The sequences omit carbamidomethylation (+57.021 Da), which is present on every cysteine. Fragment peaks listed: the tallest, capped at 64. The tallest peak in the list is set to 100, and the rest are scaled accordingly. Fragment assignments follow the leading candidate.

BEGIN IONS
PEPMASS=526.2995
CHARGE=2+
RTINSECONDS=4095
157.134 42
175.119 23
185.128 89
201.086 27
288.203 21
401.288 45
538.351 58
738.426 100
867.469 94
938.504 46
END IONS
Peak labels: 175.119: y1 +R; 288.203: y2 +L; 401.288: y3 +L; 538.351: y4 +H; 738.426: y6 +AE; 867.469: y7 +E; 938.504: y8 +A; 185.128: b2 +LA; 157.134: a2; 201.086: int. AE
Matches:
1. LAEAEHLLR (99%)
Monoisotopic mass: 1050.5822 Da
Error: +2.1 ppm
Matched intensity: 100%
Bond coverage: 7 of 8
From protein: Heme biosynthesis operon protein HemX (PA5258, Q9HTT7)
Observed mass: 1050.584 Da
Residues whose order the peaks leave open: A4-E5

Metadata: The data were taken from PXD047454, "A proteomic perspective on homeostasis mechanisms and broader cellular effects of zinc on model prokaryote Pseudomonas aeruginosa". Organism(s): Pseudomonas aeruginosa PAO1. Experimental condition: material: cells; medium: M9 minimal medium; time: 16 h (mid-log phase). Digestion was done with trypsin. Mass spectrometer used: Q Exactive.